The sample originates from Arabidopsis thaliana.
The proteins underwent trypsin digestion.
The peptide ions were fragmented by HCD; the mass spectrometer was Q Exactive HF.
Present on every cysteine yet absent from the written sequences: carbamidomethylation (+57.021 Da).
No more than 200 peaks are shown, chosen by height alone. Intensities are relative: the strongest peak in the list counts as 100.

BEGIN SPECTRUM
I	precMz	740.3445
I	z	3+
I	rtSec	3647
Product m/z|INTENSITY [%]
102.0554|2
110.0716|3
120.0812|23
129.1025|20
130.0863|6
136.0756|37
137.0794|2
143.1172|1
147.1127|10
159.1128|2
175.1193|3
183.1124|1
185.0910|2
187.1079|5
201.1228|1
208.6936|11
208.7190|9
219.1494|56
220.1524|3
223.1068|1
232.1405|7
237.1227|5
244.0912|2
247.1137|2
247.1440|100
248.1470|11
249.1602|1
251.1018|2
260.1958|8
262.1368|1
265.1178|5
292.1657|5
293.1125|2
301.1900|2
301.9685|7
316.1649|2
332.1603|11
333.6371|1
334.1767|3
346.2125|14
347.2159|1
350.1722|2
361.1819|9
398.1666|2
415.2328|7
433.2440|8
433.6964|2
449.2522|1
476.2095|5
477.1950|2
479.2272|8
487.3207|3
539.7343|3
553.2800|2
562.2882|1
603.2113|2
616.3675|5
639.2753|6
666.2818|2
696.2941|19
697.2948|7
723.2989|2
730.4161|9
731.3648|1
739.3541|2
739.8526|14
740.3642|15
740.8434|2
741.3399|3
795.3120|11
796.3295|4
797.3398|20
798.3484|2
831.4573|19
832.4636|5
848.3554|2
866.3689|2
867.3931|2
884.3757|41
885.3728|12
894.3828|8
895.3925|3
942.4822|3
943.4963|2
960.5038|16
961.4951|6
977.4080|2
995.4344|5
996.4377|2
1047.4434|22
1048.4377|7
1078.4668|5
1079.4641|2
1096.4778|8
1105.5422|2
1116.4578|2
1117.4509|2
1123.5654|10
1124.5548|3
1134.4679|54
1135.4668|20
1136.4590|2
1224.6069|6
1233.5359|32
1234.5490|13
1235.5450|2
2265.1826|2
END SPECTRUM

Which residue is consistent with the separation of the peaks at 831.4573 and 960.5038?
Subtraction gives 129.0465, which matches the residue mass of glutamate (E) (129.0426).

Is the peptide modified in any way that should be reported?
No reportable modification.

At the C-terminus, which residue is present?
Lysine, symbol K.

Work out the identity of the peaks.
y1 +K (147.1127), y2 +I (260.1958), y4 +NI (487.3207), y5 +E (616.3675), y6 +N (730.4161), y7 +T (831.4573), y8 +E (960.5038), y9 +Y (1123.5654), y9^2 (562.2882), y10 +T (1224.6069), b2 +YK (292.1657), b6 (666.2818), b6^2 (333.6371), b7 +E (795.3120), b7^2 (398.1666), b8 +V (894.3828), b9 +T (995.4344), b10 +T (1096.4778), y1-H2O (129.1025), y1-NH3 (130.0863), y8-H2O (942.4822), y9-H2O (1105.5422), y9-H2O^2 (553.2800), b3-NH3 (332.1603), b9-H2O (977.4080), b10-H2O (1078.4668), b10-H2O^2 (539.7343), imm E (102.0554), imm Y (136.0756), imm Y M+1 (137.0794), y7 M+1 (832.4636), b8 M+1 (895.3925), b9 M+1 (996.4377), b10-H2O M+1 (1079.4641)

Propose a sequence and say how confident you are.
YKGSDDEVTTYETNENIIK
Estimated probability: 0.90